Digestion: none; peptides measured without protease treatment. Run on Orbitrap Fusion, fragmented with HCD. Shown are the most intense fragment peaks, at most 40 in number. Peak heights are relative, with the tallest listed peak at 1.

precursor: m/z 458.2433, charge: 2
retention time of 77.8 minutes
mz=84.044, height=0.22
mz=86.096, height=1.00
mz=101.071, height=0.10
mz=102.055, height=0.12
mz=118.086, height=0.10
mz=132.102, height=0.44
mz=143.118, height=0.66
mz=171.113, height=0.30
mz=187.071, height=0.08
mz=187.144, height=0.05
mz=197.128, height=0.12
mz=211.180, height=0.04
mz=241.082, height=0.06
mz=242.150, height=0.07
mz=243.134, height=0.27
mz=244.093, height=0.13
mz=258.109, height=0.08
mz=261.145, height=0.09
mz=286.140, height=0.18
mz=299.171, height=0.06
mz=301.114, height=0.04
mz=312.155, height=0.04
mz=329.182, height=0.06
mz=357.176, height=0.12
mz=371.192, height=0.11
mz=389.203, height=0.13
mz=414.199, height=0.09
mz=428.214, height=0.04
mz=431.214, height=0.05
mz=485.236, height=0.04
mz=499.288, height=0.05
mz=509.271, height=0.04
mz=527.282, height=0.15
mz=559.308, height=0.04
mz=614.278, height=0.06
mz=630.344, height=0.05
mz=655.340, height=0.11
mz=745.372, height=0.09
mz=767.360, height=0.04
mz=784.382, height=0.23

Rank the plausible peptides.
GLDAGLQEL (prob. 0.99)

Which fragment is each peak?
{"84.044": "immonium E-H2O", "86.096": "immonium L/I", "101.071": "immonium Q", "102.055": "immonium E", "132.102": "y1", "143.118": "a2", "171.113": "b2", "187.071": "internal DA", "242.150": "internal LQ", "243.134": "y2-H2O", "244.093": "internal DAG", "258.109": "internal QE", "261.145": "y2", "286.140": "b3", "299.171": "internal GLQ", "329.182": "a4", "357.176": "b4", "371.192": "y3-H2O", "389.203": "y3", "414.199": "b5", "428.214": "internal GLQE", "499.288": "a6", "509.271": "b6-H2O", "527.282": "b6", "559.308": "y5", "630.344": "y6", "655.340": "b7", "745.372": "y7", "767.360": "b8-NH3", "784.382": "b8"}

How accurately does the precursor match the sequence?
The m/z calculates to 458.2427, so the error is +1.2 ppm.

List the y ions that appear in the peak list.
y1, y2, y3, y5, y6 and y7.